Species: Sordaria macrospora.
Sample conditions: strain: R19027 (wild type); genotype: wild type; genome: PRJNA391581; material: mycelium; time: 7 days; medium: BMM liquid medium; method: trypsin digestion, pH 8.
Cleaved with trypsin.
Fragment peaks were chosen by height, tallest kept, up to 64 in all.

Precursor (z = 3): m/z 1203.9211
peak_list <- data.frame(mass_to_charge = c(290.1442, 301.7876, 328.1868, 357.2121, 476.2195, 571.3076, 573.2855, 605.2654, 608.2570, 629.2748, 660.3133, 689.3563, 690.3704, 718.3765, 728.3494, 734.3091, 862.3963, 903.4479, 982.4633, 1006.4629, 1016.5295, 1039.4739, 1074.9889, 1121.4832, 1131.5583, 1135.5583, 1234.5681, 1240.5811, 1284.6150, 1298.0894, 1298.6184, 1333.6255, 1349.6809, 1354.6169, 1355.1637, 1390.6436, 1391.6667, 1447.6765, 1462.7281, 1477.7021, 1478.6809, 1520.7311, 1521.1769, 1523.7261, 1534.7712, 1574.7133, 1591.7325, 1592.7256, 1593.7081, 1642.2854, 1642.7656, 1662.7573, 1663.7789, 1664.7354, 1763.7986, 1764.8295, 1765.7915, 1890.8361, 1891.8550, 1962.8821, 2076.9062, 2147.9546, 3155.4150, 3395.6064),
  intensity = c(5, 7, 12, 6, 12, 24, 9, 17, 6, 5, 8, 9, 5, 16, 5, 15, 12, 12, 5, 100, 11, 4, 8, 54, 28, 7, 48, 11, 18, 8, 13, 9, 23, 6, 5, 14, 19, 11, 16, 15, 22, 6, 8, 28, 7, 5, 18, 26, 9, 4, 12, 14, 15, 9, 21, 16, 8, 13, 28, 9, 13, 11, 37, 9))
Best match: DVIKDFGQIDAFIANAGATANSGVIDGSKEEWDR (high, 99%)
Mods: none
Molecular formula: C157H241N43O55
Calculated mass: 3608.7383 Da
Intensity explained: 62%
Backbone bonds with an ion: 26 of 33
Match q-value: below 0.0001
From protein: L-xylulose reductase (SMACR_05842, A0A8S8ZL83)
Species: Sordaria macrospora
Identified fragments:
290.1442 y2
328.1868 b3
357.2121 int. IKD
476.2195 y3
571.3076 b5
605.2654 y4
718.3765 b6
734.3091 y5
862.3963 y6
903.4479 b8
1006.4629 y8
1016.5295 b9
1121.4832 y9
1131.5583 b10
1234.5681 y10
1333.6255 y11
1349.6809 b12
1390.6436 y12
1462.7281 b13
1477.7021 y13
1574.7133 y14-NH3
1591.7325 y14
1592.7256 y14 iso1
1662.7573 y15
1763.7986 y16
1891.8550 y18
1962.8821 y19
2076.9062 y20
2147.9546 y21
3395.6064 y32